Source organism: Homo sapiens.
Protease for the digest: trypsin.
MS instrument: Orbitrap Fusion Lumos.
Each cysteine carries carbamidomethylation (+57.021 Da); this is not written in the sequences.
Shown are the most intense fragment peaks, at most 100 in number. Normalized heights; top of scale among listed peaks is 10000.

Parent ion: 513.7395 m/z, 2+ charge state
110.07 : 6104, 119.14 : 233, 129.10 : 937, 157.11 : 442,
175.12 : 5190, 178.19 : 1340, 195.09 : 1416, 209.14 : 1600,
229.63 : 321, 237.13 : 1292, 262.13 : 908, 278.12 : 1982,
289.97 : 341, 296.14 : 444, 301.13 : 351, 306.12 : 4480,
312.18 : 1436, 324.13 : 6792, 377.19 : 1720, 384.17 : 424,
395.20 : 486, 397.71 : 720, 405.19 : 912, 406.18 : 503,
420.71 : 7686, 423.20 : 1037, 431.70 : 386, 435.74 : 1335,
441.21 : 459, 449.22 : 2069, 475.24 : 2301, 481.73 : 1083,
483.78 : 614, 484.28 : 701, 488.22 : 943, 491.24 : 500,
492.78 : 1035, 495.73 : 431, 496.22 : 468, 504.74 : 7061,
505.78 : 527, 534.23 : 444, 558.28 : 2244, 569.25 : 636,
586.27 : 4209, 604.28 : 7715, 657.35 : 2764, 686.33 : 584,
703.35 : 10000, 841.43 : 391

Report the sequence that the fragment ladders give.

The 2+ precursor ion, m/z 513.7395, has neutral mass 1025.464 Da.

From the C-terminus, the y series, with water plus one proton (19.018) as its origin:
y1 175.12: +156.10 = R
y2 312.18: +137.06 = H
y3 475.24: +163.06 = Y
y4 604.28: +129.04 = perhaps E
y5 703.35: +99.07 = V
Subtract the last y ion from the whole peptide (MH+): 323.12 = perhaps H + W (order unknown)

b series, N-terminal end first, starting from the mass of a proton (1.007):
b ion 324.13: +323.12 = perhaps H + W (order unknown)
b ion 423.20: +99.07 = V

These singly charged ions give only part of the sequence: [gap 323.12]V[gap 129.04]YHR.

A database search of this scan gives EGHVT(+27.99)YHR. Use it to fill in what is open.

323.12: EGH, 323.123 by calculation
129.04: T(+27.99), 129.043 by calculation
Peptide mass: 1025.468 Da (calculated).

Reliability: high, 90%
Peak identities: 175.12 y1, 312.18 y2, 475.24 y3, 604.28 y4, 703.35 y5, 420.71 y6++, 449.22 y7++, 324.13 b3, 423.20 b4, 157.11 y1-H2O, 586.27 y4-H2O, 306.12 b3-H2O, 405.19 b4-H2O, 534.23 b5-H2O, 296.14 a3, 395.20 a4, 504.74 prec-H2O++, 195.09 int GH, 209.14 int HV-CO, 237.13 int HV, 301.13 int YH, 110.07 immonium H